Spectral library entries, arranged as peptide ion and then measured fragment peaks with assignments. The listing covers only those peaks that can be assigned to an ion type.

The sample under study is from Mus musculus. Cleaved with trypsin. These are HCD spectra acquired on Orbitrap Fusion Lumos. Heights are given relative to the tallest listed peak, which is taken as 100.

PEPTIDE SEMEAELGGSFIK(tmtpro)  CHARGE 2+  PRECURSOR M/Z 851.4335
102.055	7	immonium E
104.053	18	immonium M
120.081	7	immonium F
183.076	5	internal EA-H2O
189.087	12	a2
199.072	6	b2-H2O
201.087	19	internal EA
217.082	52	b2
233.096	6	internal EM-CO
243.080	6	internal EM-H2O
261.091	40	internal EM
305.215	14	tag ion
312.120	6	internal EAE-H2O
330.111	9	b3-H2O
330.130	11	internal EAE
332.128	21	internal MEA
348.123	17	b3
451.321	100	y1
459.156	9	b4-H2O
461.171	7	internal EMEA
477.166	11	b4
530.192	7	b5-H2O
548.203	11	b5
564.406	45	y2
677.246	5	b6
711.475	15	y3
798.507	12	y4
799.510	13	y4 iso1
855.523	18	y5
912.549	56	y6
1025.633	18	y7
1026.640	20	y7 iso1
Confidence in the match: very likely, 90%

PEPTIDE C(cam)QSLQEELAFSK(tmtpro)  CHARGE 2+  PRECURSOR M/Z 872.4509
101.071	7	immonium Q
201.123	8	internal SL
242.150	7	internal LQ
258.109	12	internal QE
271.086	7	b2-H2O
272.070	19	b2-NH3
289.097	66	b2
305.214	16	tag ion
311.172	7	internal QSL-H2O
329.183	9	internal QSL
358.118	57	b3-H2O
359.102	15	b3-NH3
369.141	6	internal QEE-H2O
376.129	63	b3
387.151	15	internal QEE
451.320	52	y1
461.219	6	a4
471.202	27	b4-H2O
472.187	6	b4-NH3
489.213	10	b4
538.353	99	y2
685.421	100	y3
729.289	6	b6-NH3
756.459	92	y4
863.437	23	precursor-H2O++
869.543	48	y5
980.577	8	y6-H2O
998.587	28	y6
1109.613	9	y7-H2O
1127.627	27	y7
1237.676	7	y8-H2O
1238.663	11	y8-NH3
1255.692	17	y8
Confidence in the match: near certain, 99%

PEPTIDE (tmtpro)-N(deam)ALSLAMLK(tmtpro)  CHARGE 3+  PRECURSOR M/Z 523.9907
104.053	13	immonium M
305.214	16	tag ion
420.241	24	b1
451.320	100	y1
491.279	19	b2
564.404	51	y2
604.364	20	b3
673.385	71	b4-H2O
691.396	49	b4
695.447	29	y3
766.480	9	y4
804.480	22	b5
875.513	30	b6
Confidence in the match: near certain, 99%

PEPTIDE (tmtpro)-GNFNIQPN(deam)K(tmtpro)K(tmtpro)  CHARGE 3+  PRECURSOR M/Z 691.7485
120.081	20	immonium F
305.215	71	tag ion
442.315	54	y2++
451.320	100	y1
476.280	23	b2
548.356	46	y4++
623.349	27	b3
685.750	29	precursor-H2O+++
737.391	67	b4
850.477	57	b5
883.623	37	y2
978.531	53	b6
998.648	24	y3
1095.708	51	y4
1190.616	23	b8
Confidence in the match: near certain, 99%

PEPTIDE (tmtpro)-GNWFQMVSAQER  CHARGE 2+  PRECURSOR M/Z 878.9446
101.071	14	immonium Q
120.081	26	immonium F
158.092	13	y1-NH3
159.091	9	immonium W
175.119	100	y1
258.109	10	internal QE
276.134	14	internal FQ
287.135	19	y2-NH3
305.215	25	tag ion
362.237	31	b1
407.174	9	internal FQM
415.192	14	y3-NH3
432.220	10	y3
448.283	10	a2
476.279	52	b2
503.260	15	y4
590.289	49	y5
634.363	49	a3
662.360	82	b3
689.358	30	y6
781.433	17	a4
809.427	53	b4
820.398	35	y7
869.938	26	precursor-H2O++
870.429	42	precursor-NH3++
931.427	10	y8-NH3
937.487	83	b5
948.458	44	y8
1068.530	42	b6
1095.526	59	y9
1167.598	36	b7
1254.622	10	b8
1281.606	40	y10
1395.648	22	y11
Confidence in the match: near certain, 99%